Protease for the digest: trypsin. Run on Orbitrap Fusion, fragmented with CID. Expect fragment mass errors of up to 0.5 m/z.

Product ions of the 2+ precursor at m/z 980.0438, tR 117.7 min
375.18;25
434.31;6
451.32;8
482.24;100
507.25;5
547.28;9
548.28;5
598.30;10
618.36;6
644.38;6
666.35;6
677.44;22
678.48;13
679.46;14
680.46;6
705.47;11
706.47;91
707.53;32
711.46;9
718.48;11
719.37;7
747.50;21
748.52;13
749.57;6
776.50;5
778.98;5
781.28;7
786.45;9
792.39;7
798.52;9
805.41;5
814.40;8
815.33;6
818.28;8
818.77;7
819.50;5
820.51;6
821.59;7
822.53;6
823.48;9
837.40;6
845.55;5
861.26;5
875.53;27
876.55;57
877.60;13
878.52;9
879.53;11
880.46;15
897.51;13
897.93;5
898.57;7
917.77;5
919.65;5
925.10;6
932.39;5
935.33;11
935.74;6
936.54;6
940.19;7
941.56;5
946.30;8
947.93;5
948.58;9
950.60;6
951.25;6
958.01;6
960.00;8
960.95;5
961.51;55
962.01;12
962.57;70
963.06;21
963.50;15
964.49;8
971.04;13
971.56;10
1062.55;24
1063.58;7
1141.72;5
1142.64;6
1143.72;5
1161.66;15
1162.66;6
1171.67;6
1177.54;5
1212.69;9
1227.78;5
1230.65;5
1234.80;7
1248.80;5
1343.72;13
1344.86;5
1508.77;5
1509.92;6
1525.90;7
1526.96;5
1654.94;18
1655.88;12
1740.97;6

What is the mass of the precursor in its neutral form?
Taking the proton mass 1.00728 off the m/z and then multiplying by 2 gives 1958.073 Da.

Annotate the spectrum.
451.32 (y1); 598.30 (y2); 711.46 (y3); 798.52 (y4); 897.51 (y5); 1141.72 (y7); 1212.69 (y8); 1525.90 (y11); 547.28 (b2); 618.36 (b3); 747.50 (b4); 1062.55 (b7); 1161.66 (b8); 1248.80 (b9); 879.53 (y5-H2O); 880.46 (y5-NH3); 1230.65 (b9-H2O); 1343.72 (b10-H2O); 971.04 (precursor-H2O^2); 1063.58 (b7 iso1); 1162.66 (b8 iso1); 1344.86 (b10-H2O iso1); 1526.96 (y11 iso1)

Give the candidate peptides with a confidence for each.
(+304.21)-ELAEAEDVSIFK(+304.21), 99%